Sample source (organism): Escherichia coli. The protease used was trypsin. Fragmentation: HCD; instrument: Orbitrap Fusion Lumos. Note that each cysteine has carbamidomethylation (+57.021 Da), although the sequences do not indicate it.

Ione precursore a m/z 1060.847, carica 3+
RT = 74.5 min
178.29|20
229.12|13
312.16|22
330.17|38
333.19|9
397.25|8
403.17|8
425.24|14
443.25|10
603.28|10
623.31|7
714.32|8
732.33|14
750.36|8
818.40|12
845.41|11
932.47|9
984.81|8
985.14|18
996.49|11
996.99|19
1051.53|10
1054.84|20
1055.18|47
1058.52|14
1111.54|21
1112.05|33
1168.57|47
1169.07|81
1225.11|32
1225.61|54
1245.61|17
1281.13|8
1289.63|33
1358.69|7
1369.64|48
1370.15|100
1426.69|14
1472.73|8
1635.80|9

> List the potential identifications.
LDTLCELNVMEQVYNLGHSTIMQSAWK (confidence 99%)

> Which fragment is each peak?
b2 (229.12); b3-H2O (312.16); b3 (330.17); y2 (333.19); LCE internal (403.17); b4-H2O (425.24); b4 (443.25); b5 (603.28); y11 2+ (623.31); b6-H2O (714.32); b6 (732.33); y6 (750.36); y14 2+ (818.40); b7 (845.41); y25 3+ (984.81); y25 3+ 13C (985.14); y17 2+ (996.49); y17 2+ 13C (996.99); y9 (1051.53); prec-H2O 3+ (1054.84); prec-NH3 3+ (1055.18); b9 (1058.52); y19 2+ (1111.54); y19 2+ 13C (1112.05); y20 2+ (1168.57); y20 2+ 13C (1169.07); y21 2+ (1225.11); y21 2+ 13C (1225.61); y11 (1245.61); y22-NH3 2+ (1281.13); y22 2+ (1289.63); y12 (1358.69); y23 2+ (1369.64); y23 2+ 13C (1370.15); y13 (1472.73); y14 (1635.80)